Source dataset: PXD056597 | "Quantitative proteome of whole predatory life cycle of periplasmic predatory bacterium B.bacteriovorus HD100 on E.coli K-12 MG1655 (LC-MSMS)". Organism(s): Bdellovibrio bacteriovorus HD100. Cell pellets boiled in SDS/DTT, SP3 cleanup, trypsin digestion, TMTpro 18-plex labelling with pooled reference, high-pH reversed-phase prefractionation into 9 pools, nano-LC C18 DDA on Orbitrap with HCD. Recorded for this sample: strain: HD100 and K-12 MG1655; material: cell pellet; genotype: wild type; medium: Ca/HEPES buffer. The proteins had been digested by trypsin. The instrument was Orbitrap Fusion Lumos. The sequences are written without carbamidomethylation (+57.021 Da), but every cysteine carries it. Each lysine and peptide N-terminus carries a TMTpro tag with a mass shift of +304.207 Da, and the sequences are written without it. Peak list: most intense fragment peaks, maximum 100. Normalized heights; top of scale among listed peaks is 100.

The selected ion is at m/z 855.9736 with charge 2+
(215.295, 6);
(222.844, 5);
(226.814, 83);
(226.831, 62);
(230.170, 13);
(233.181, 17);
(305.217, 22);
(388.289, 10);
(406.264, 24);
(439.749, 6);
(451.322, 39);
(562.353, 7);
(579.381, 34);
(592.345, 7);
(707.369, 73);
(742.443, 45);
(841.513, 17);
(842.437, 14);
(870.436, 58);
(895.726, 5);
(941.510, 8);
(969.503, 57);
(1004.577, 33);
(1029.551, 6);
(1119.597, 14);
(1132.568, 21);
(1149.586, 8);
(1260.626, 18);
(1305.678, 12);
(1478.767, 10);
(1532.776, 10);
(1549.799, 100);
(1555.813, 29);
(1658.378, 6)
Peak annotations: 451.322 -> y1, 579.381 -> y2, 742.443 -> y3, 841.513 -> y4, 1004.577 -> y5, 1119.597 -> y6, 1305.678 -> y7, 406.264 -> b1, 592.345 -> b2, 707.369 -> b3, 870.436 -> b4, 969.503 -> b5, 1132.568 -> b6, 1260.626 -> b7, 562.353 -> y2-NH3, 842.437 -> a4, 941.510 -> a5, 305.217 -> whole tag
Putative IDs:
  TWDYVYQK (confidence 0.99)
Mods: only the fixed ones; Chemical formula: C69[13C]14H121N13[15N]4O21; Calculated monoisotopic mass: 1709.9274 Da; Intensity explained: 57%; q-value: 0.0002; Protein match: Adventurous gliding motility protein U (Bd2374, Q6MKL4); Observed mass: 1709.933 Da